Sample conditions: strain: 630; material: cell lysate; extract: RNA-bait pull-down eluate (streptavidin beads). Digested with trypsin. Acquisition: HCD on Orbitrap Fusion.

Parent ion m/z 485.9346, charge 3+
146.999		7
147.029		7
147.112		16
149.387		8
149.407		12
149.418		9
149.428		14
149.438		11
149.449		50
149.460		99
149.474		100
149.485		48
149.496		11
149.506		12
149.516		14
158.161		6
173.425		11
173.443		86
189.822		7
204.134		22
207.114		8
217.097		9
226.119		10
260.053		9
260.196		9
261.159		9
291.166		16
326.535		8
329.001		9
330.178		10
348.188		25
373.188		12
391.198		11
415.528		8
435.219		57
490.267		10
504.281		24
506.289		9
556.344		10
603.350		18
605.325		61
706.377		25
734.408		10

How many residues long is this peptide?
It has 14 residues.

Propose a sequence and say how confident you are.
DKFIVFTGLSGSGK, almost certain

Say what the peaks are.
147.112 (y_1), 204.134 (y_2), 291.166 (y_3), 348.188 (y_4), 435.219 (y_5), 605.325 (y_7), 706.377 (y_8), 391.198 (b_3), 504.281 (b_4), 603.350 (b_5), 330.178 (y_4-H2O), 226.119 (b_2-H2O), 373.188 (b_3-H2O)

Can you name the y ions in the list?
y1, y2, y3, y4, y5, y7 and y8.

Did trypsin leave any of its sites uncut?
Total missed: 1 (after K2).

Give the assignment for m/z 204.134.
m/z 204.134 is due to y_2, that is, the last 2 residues (GK), charge 1+.

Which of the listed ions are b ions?
b3, b4 and b5.